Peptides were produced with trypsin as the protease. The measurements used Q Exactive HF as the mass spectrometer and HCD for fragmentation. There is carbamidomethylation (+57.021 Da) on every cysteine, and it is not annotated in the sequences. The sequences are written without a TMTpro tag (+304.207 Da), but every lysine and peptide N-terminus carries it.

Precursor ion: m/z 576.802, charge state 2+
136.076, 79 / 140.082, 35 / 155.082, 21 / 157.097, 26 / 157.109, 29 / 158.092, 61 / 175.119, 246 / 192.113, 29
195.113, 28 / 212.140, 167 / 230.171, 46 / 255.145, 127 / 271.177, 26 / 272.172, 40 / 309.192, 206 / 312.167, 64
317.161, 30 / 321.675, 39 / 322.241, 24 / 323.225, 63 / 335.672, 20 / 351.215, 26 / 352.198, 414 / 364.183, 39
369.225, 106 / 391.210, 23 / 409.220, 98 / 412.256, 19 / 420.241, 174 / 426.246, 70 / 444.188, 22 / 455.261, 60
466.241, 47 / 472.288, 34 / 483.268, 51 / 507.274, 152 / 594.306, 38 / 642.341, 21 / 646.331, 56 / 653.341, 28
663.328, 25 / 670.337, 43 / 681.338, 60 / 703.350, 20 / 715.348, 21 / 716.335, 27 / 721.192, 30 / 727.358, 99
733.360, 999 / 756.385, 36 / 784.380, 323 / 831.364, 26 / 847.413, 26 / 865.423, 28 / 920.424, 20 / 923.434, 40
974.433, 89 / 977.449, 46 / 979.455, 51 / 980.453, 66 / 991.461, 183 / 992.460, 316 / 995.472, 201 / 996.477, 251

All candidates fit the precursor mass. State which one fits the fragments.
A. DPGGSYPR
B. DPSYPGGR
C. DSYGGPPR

Answer: C

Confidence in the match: 0.99
Marked peaks:
y(7): 733.36
y(3)-NH3: 352.20
b(5): 784.38
y(1): 175.12
b(1): 420.24
b(2): 507.27
y(2)-NH3: 255.15
y(3): 369.23
b(4): 727.36
y(4)-NH3: 409.22
imm(Y): 136.08
y(4): 426.25
y(1)-NH3: 158.09
y(6): 646.33
y(5): 483.27
y(5)-NH3: 466.24
b(3): 670.34
y(2): 272.17
a(5): 756.39
y(1)-H2O: 157.11
int(PP): 195.11
y(7)-NH3: 716.34
y(3)-H2O: 351.22
int(GP): 155.08
a(3): 642.34
y(7)-H2O: 715.35